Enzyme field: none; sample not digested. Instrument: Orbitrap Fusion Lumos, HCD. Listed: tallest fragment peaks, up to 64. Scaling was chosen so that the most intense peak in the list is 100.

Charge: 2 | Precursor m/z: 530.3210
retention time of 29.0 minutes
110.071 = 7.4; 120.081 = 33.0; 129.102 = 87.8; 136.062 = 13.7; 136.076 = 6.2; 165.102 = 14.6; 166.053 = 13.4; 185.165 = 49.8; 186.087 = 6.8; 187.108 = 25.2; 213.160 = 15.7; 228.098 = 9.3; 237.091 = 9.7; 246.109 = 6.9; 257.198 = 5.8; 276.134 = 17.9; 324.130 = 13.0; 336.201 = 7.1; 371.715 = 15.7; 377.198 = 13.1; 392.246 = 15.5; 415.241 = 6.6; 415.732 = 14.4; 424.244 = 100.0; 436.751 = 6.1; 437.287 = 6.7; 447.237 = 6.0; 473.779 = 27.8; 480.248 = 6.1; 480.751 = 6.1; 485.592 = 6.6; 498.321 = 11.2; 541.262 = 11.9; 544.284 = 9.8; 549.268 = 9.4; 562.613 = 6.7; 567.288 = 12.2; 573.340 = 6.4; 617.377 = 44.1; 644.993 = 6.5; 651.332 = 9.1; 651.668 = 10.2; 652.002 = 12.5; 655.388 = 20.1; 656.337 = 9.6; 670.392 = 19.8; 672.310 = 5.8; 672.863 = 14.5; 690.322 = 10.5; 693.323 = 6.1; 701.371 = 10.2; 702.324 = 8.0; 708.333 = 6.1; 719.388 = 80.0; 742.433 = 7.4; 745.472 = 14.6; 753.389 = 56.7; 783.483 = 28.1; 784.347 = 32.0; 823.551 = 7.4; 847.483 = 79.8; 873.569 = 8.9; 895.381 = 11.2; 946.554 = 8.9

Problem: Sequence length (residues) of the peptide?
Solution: 10 residues.

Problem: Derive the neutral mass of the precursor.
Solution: Multiplying (m/z − 1.00728) by 2 gives a neutral mass of 1058.627 Da.

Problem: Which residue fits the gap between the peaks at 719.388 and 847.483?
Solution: A gap of 128.095 fits lysine (K), residue mass 128.095.

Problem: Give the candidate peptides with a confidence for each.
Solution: IVKGGRIVAM[Oxidation]
Estimated probability: 0.99

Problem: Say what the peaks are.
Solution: 166.05 y(1); 237.09 y(2); 719.39 y(7); 847.48 y(8); 424.24 y(8)++; 946.55 y(9); 473.78 y(9)++; 213.16 b(2); 823.55 b(8); 655.39 y(7)-CH4SO; 783.48 y(8)-CH4SO; 392.25 y(8)-CH4SO++; 415.73 y(8)-NH3++; 437.29 b(5)-H2O; 185.17 a(2); 498.32 p-CH4SO++